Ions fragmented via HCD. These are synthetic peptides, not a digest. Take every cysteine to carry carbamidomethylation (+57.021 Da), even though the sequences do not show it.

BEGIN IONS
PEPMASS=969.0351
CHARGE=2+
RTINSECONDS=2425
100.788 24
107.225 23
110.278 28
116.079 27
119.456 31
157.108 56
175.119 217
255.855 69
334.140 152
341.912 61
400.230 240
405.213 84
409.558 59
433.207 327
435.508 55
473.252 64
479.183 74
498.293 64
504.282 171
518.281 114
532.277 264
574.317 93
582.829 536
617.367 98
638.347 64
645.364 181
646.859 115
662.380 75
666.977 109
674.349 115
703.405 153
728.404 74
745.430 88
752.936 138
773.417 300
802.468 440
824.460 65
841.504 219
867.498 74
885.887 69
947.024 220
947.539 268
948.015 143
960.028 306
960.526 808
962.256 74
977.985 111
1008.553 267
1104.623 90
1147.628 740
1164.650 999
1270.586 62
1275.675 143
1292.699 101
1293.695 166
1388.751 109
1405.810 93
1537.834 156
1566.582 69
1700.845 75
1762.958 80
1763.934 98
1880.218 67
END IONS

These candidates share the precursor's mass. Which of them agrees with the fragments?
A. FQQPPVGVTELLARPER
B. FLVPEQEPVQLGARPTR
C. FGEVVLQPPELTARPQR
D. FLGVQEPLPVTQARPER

Best fit: C
Compare the matched b and y ions: 2 for A, 2 for B, 19 for C and 3 for D.

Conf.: 99%
Peak annotations: y10 1164.650, prec-NH3^2+ 960.526, y10-NH3 1147.628, y10^2+ 582.829, y14^2+ 802.468, b4 433.207, prec-H2O^2+ 960.028, b7 773.417, b5 532.277, y3 400.230, y7 841.504, y1 175.119, b6 645.364, a5 504.282, b12-NH3 1293.695, b14 1537.834, y12^2+ 703.405, b3 334.140, y11-NH3 1275.675, y13^2+ 752.936, y11^2+ 646.859, y12-NH3 1388.751, y11 1292.699, a6 617.367, y12 1405.810, y10-NH3^2+ 574.317, a7 745.430, a4 405.213, b16 1762.958, y6 728.404, y7-NH3 824.460, y11-NH3^2+ 638.347, y1-H2O 157.108